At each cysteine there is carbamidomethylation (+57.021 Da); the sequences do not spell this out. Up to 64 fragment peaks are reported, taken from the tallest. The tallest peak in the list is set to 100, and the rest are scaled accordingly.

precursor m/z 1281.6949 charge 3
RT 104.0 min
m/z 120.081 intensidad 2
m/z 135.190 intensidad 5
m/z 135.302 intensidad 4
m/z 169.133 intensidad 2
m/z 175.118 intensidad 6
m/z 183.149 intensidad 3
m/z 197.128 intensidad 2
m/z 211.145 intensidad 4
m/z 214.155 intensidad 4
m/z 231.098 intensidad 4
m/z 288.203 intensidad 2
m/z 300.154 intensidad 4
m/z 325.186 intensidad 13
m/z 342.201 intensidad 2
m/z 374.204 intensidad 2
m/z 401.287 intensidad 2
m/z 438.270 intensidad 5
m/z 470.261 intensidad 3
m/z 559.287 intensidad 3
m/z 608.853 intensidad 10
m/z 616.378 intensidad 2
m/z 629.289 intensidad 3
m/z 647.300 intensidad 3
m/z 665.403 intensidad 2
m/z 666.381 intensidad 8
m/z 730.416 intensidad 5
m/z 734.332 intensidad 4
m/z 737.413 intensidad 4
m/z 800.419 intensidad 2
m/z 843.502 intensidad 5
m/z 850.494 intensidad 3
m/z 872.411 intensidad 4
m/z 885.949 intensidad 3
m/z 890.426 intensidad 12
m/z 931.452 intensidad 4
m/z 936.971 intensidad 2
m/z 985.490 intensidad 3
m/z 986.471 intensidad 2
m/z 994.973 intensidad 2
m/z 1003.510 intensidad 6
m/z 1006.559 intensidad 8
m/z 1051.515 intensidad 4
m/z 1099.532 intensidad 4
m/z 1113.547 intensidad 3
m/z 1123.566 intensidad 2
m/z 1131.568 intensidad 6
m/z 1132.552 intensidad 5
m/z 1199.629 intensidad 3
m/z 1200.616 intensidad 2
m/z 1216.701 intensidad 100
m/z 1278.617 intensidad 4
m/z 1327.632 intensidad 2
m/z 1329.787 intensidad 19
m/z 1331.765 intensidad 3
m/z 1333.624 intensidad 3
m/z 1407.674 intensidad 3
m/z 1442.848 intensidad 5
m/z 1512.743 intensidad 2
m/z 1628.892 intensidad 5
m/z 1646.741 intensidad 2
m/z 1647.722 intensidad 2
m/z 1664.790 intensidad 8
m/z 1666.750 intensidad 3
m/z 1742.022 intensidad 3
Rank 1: TETPAFSGVLQFEQEPVQILDALLPLYLNSQLLR
ID confidence: secure, 99%
Mods: none
Chemical formula: C177H280N42O53
Calculated mass: 3842.0506 Da
Mass error: +3.2 ppm
Share of listed intensity explained: 80%
Order not shown by the fragments: T1-E2, T3-F6, G8-V9, Q14-E15, P16-I19, L20-A22, P25-L26, S30-Q31
Annotated peaks:
m/z 120.081 intensidad 2 immonium F
m/z 135.190 intensidad 5 ?
m/z 135.302 intensidad 4 ?
m/z 169.133 intensidad 2 int PV-CO
m/z 175.118 intensidad 6 y1
m/z 183.149 intensidad 3 int LP-CO
m/z 197.128 intensidad 2 int PV
m/z 211.145 intensidad 4 int LP
m/z 214.155 intensidad 4 ?
m/z 231.098 intensidad 4 b2
m/z 288.203 intensidad 2 y2
m/z 300.154 intensidad 4 int LDA
m/z 325.186 intensidad 13 int PVQ
m/z 342.201 intensidad 2 int ILD
m/z 374.204 intensidad 2 int PLY
m/z 401.287 intensidad 2 y3
m/z 438.270 intensidad 5 int PVQI
m/z 470.261 intensidad 3 int QILD
m/z 559.287 intensidad 3 int PAFSGV
m/z 608.853 intensidad 10 y10++
m/z 616.378 intensidad 2 y5
m/z 629.289 intensidad 3 b6-H2O
m/z 647.300 intensidad 3 b6
m/z 665.403 intensidad 2 y11++
m/z 666.381 intensidad 8 int PVQILD
m/z 730.416 intensidad 5 y6
m/z 734.332 intensidad 4 b7
m/z 737.413 intensidad 4 ?
m/z 800.419 intensidad 2 ?
m/z 843.502 intensidad 5 y7
m/z 850.494 intensidad 3 ?
m/z 872.411 intensidad 4 b9-H2O
m/z 885.949 intensidad 3 ?
m/z 890.426 intensidad 12 b9
m/z 931.452 intensidad 4 ?
m/z 936.971 intensidad 2 ?
m/z 985.490 intensidad 3 b10-H2O
m/z 986.471 intensidad 2 ?
m/z 994.973 intensidad 2 ?
m/z 1003.510 intensidad 6 b10
m/z 1006.559 intensidad 8 y8
m/z 1051.515 intensidad 4 ?
m/z 1099.532 intensidad 4 ?
m/z 1113.547 intensidad 3 b11-H2O
m/z 1123.566 intensidad 2 ?
m/z 1131.568 intensidad 6 b11
m/z 1132.552 intensidad 5 ?
m/z 1199.629 intensidad 3 ?
m/z 1200.616 intensidad 2 ?
m/z 1216.701 intensidad 100 y10
m/z 1278.617 intensidad 4 b12
m/z 1327.632 intensidad 2 ?
m/z 1329.787 intensidad 19 y11
m/z 1331.765 intensidad 3 ?
m/z 1333.624 intensidad 3 ?
m/z 1407.674 intensidad 3 b13
m/z 1442.848 intensidad 5 y12
m/z 1512.743 intensidad 2 ?
m/z 1628.892 intensidad 5 ?
m/z 1646.741 intensidad 2 b15-H2O
m/z 1647.722 intensidad 2 b15-NH3
m/z 1664.790 intensidad 8 b15
m/z 1666.750 intensidad 3 ?
m/z 1742.022 intensidad 3 y15

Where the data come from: Material from Marchantia polymorpha was analysed. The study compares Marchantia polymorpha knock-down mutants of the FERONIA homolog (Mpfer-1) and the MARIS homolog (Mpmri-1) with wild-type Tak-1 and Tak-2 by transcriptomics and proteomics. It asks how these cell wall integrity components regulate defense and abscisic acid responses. Conditions of this sample: run type: fraction series; material: thallus with rhizoids; pooled conditions: Tak-1, Tak-2, Mpfer-1, Mpmri-1; extract: strong cation exchange fractionation; fraction: SCX fraction 6. Digestion was done with trypsin. Instrument: Q Exactive Plus (fragmentation by HCD).